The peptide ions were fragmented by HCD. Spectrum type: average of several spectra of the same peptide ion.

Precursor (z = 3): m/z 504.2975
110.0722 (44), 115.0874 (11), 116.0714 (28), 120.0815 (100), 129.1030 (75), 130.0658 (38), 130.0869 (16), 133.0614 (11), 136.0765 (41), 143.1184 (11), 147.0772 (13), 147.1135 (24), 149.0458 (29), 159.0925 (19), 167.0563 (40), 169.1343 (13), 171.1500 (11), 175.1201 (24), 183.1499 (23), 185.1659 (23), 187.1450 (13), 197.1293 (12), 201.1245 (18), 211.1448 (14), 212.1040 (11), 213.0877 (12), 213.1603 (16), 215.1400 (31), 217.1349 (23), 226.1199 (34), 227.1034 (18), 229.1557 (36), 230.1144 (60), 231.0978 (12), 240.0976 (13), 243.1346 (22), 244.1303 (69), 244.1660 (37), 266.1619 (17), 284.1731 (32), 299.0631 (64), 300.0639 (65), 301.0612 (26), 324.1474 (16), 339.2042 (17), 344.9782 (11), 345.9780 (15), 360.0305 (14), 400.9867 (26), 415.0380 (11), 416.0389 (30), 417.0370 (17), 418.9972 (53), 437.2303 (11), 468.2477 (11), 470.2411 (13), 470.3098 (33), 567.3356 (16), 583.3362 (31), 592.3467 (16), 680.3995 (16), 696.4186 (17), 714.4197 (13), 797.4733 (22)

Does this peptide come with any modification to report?
Modifications to report: none.

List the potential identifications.
KLEVPFTLLWHK, probability 99%

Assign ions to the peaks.
120.0815 = imm. F, 129.1030 = y_1-H2O, 110.0722 = imm. H, 284.1731 = y_2, 583.3362 = y_4, 147.1135 = y_1, 797.4733 = y_6, 159.0925 = imm. W, 266.1619 = y_2-H2O, 696.4186 = y_5, 130.0869 = y_1-NH3, 714.4197 = b_6, 437.2303 = int LWH